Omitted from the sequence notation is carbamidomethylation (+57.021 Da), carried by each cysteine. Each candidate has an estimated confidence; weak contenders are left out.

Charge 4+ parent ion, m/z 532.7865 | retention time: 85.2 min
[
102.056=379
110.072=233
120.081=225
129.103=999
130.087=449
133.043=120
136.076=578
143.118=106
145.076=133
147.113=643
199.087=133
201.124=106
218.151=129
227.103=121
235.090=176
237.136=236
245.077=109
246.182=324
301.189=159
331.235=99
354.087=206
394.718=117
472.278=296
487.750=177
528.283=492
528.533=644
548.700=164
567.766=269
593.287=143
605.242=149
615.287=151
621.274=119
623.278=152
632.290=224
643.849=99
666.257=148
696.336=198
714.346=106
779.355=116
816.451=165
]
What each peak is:
* 147.113 = y1 +K
* 246.182 = y2 +V
* 472.278 = y4 +PE
* 816.451 = y7 +SEK
* 643.849 = y11²⁺
* 714.346 = b6
* 129.103 = y1-H2O
* 130.087 = y1-NH3
* 696.336 = b6-H2O
* 102.056 = a1
* 528.283 = parent-H2O⁴⁺
* 528.533 = parent-NH3⁴⁺
Candidate peptides:
#1 EEERAVKDELLSEKPEVK (0.90)
Molecular formula: C91H154N24O34; Explained intensity: 50%; Backbone bonds with an ion: 6 of 17; Protein's organism: Homo sapiens

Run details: The sample was prepared from Homo sapiens. Sample details: material: colorectal tissue, microdissected cells (FFPE); clinical group: adenoma. enzyme=trypsin. Fragmentation mode: HCD.